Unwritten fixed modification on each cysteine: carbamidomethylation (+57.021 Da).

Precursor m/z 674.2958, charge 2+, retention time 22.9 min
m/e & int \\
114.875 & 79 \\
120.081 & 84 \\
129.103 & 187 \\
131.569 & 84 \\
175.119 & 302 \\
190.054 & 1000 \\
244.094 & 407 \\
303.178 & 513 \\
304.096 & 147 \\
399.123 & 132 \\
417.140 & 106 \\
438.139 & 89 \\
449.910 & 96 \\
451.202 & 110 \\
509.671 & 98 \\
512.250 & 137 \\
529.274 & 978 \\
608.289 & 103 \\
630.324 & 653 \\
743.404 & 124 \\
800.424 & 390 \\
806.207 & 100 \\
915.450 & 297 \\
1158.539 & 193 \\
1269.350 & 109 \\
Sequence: (+42.01)-M(+15.99)NEDGLTPEQR
Match probability: 0.99
Close rivals: -
Mods: acetylation on the N-terminus and oxidation on M1; Elemental formula: C53H86N16O23S; Calculated monoisotopic mass: 1346.5772 Da; Bonds covered: 9 of 10
Assignments: {"175.119": "y1", "303.178": "y2", "529.274": "y4", "630.324": "y5", "743.404": "y6", "800.424": "y7", "915.450": "y8", "1158.539": "y10", "190.054": "b1", "304.096": "b2", "512.250": "y4-NH3", "244.094": "int. NE"}

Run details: Sample: Homo sapiens. Experimental condition: run type: fraction series; material: post-mortem brain tissue; clinical group: dementia; fraction: ERLIC fraction 17. The digesting enzyme was trypsin. MS2 fragmentation method: HCD.